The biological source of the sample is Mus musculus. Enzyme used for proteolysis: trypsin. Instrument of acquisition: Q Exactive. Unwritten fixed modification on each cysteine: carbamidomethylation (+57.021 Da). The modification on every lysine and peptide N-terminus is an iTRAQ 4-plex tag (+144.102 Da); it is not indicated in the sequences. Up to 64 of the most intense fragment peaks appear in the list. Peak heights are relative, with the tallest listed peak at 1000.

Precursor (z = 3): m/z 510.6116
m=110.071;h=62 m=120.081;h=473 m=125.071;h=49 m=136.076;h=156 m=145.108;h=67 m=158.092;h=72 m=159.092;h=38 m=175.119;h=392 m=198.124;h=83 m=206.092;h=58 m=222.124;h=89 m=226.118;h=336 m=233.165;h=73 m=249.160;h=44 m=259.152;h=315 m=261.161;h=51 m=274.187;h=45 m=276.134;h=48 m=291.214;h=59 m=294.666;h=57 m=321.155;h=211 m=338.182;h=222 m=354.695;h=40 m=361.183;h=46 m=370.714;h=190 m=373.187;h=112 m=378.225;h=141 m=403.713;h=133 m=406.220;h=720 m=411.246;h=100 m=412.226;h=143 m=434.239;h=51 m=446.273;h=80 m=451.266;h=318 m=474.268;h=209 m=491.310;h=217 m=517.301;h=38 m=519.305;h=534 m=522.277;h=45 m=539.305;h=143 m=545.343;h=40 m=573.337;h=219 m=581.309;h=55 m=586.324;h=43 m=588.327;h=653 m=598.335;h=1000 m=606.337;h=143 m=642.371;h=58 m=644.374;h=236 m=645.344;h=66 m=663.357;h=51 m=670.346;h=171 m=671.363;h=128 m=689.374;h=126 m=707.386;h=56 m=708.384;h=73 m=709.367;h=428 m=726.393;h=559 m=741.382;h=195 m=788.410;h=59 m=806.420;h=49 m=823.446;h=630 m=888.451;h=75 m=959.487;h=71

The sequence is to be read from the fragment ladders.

The precursor ion at m/z 510.6116 carries charge 3+, so its neutral mass is 1528.813 Da.

y ladder, starting at 19.018 for water plus a proton, read from the C-terminus:
y1 175.119: +156.101 = R
y2 338.182: +163.063 = Y
y3 451.266: +113.084 = L/I
y4 598.335: +147.069 = F
y5 726.393: +128.058 = Q
y6 823.446: +97.053 = P
From the final y ion to the full peptide (MH+): 706.37 = residues left unassigned

In the b series, reading runs from the N-terminus and begins at a proton (1.007):
b1 259.152: +258.145 = N with the terminal +144.10
b2 406.220: +147.068 = F
b3 519.305: +113.085 = L/I
b4 606.337: +87.032 = S
b5 707.386: +101.049 = T

With a calculated mass of 1528.816 Da, NFLSTPQFLYR is the matched peptide. The masses do not tell L from I, so that choice is not read from the ladders.

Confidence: confident
Assignments:
m/z 175.119: y_1
m/z 338.182: y_2
m/z 451.266: y_3
m/z 598.335: y_4
m/z 726.393: y_5
m/z 823.446: y_6
m/z 412.226: y_6(2+)
m/z 259.152: b_1
m/z 406.220: b_2
m/z 519.305: b_3
m/z 606.337: b_4
m/z 707.386: b_5
m/z 158.092: y_1-NH3
m/z 321.155: y_2-NH3
m/z 434.239: y_3-NH3
m/z 581.309: y_4-NH3
m/z 709.367: y_5-NH3
m/z 806.420: y_6-NH3
m/z 403.713: y_6-NH3(2+)
m/z 588.327: b_4-H2O
m/z 689.374: b_5-H2O
m/z 378.225: a_2
m/z 491.310: a_3
m/z 198.124: int PQ-CO
m/z 226.118: int PQ
m/z 233.165: int FL-CO
m/z 261.161: int FL
m/z 276.134: int QF
m/z 373.187: int PQF
m/z 120.081: immonium F
m/z 136.076: immonium Y
m/z 145.108: tag ion